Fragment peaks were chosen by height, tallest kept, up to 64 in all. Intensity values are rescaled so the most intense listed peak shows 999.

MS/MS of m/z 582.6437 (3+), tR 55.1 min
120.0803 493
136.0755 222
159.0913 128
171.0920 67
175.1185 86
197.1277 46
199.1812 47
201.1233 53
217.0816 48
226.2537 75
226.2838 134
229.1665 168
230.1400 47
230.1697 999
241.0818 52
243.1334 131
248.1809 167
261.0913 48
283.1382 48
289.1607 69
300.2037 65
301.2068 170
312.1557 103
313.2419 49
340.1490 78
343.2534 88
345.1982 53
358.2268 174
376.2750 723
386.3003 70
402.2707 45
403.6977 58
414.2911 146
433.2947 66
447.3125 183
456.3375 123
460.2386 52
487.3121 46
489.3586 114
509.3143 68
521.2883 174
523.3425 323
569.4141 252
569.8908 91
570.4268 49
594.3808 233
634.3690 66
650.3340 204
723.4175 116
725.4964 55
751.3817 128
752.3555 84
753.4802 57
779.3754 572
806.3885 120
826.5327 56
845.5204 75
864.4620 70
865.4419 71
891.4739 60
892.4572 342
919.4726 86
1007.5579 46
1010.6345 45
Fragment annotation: 376.28 [y1 +K(tmt)] | 523.34 [y2 +F] | 594.38 [y3 +A] | 723.42 [y4 +E] | 358.23 [b1 +(tmt)-Q] | 521.29 [b2 +Y] | 650.33 [b3 +E] | 779.38 [b4 +E] | 892.46 [b5 +L] | 751.38 [a4] | 864.46 [a5] | 120.08 [imm. F] | 136.08 [imm. Y] | 230.17 [whole tag]
Hits:
#1 (tmt)-QYEELMEAFK(tmt) 0.99
PTMs: a TMT 6/10/11-plex tag on the N-terminus and a TMT 6/10/11-plex tag on K10 | Calculated mass: 1744.9112 Da | Mass error: -1.1 ppm | Intensity explained: 53% | Taxon: Homo sapiens | Order taken from the database: none

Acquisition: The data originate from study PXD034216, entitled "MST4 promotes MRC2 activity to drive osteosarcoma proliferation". Origin (species): Homo sapiens. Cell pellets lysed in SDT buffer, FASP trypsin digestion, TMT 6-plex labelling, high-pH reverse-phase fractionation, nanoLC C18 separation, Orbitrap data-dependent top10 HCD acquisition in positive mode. The protease here was trypsin. The measurements used Orbitrap Fusion as the mass spectrometer and HCD for fragmentation.